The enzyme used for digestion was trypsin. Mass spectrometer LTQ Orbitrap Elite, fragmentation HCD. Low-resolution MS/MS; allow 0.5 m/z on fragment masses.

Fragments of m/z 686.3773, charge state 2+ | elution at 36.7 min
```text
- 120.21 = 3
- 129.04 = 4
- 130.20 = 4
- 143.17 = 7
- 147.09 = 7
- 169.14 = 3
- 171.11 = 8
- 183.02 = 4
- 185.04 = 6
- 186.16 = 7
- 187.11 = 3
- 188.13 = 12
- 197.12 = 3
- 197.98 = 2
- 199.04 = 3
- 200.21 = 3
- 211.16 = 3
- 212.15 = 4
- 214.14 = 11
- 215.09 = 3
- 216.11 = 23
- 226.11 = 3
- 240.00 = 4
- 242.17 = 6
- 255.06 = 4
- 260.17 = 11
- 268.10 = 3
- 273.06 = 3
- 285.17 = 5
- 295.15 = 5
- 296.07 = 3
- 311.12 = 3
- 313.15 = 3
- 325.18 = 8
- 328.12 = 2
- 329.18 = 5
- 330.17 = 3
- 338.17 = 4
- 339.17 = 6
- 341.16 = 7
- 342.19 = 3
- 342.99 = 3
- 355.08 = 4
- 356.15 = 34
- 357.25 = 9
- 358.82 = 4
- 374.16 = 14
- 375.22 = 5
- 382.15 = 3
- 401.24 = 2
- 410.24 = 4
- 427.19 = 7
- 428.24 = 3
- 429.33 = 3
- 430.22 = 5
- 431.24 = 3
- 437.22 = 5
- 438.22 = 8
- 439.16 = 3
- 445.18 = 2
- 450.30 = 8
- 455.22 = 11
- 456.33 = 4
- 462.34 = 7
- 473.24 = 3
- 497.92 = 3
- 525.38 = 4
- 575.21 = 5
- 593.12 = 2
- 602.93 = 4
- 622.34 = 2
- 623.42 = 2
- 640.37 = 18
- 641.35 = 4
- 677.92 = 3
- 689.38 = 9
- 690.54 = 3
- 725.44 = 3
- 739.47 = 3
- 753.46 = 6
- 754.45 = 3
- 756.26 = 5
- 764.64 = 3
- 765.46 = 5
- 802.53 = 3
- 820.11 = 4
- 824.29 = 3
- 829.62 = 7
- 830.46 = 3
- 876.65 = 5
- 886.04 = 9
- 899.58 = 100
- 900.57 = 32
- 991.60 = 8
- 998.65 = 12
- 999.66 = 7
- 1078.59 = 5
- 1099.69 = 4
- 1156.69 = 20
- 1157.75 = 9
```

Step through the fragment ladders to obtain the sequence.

The precursor sits at m/z 686.3773 with charge 2+, so the neutral mass is 1370.740 Da.

y ions, from the C-terminus, starting at water plus a proton (19.018):
y1 147.09: +128.07 = K/Q
y2 260.17: +113.08 = L/I
y3 375.22: +115.05 = D
y4 462.34: +87.12 = S
y6 689.38: +227.04 = a gap consistent with A + R, or K/Q + V, or L/I + N
y7 802.53: +113.15 = L/I
y8 899.58: +97.05 = P
y9 998.65: +99.07 = V
y10 1099.69: +101.04 = T
y11 1156.69: +57.00 = G
MH+ exceeds the last y ion by 215.06, corresponding to a gap consistent with K/Q + S, or N + T

b ions: N-terminus first, starting mass one proton (1.007):
b2 216.11: +215.10 = a gap consistent with K/Q + S, or N + T
b3 273.06: +56.95 = G
b4 374.16: +101.10 = T
b5 473.24: +99.08 = V

These singly charged ions give only part of the sequence: [215.10 Da]GTVPL[227.04 Da]SDL(K/Q). L is written for L/I.

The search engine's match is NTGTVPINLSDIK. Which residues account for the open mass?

215.10: NT, 215.091 by calculation
227.04: NL, 227.127 by calculation
Whole peptide: calculated 1370.741 Da, measured 1370.740.

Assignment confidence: confident
Interpreted peaks: 147.09 (y1) | 188.13 (a2) | 199.04 (b2-NH3) | 216.11 (b2) | 242.17 (y2-H2O) | 255.06 (b3-H2O) | 260.17 (y2) | 273.06 (b3) | 356.15 (b4-H2O) | 374.16 (b4) | 375.22 (y3) | 455.22 (b5-H2O) | 462.34 (y4) | 473.24 (b5) | 689.38 (y6) | 690.54 (y6 iso1) | 802.53 (y7) | 899.58 (y8) | 900.57 (y8 iso1) | 998.65 (y9) | 999.66 (y9 iso1) | 1099.69 (y10) | 1156.69 (y11) | 1157.75 (y11 iso1)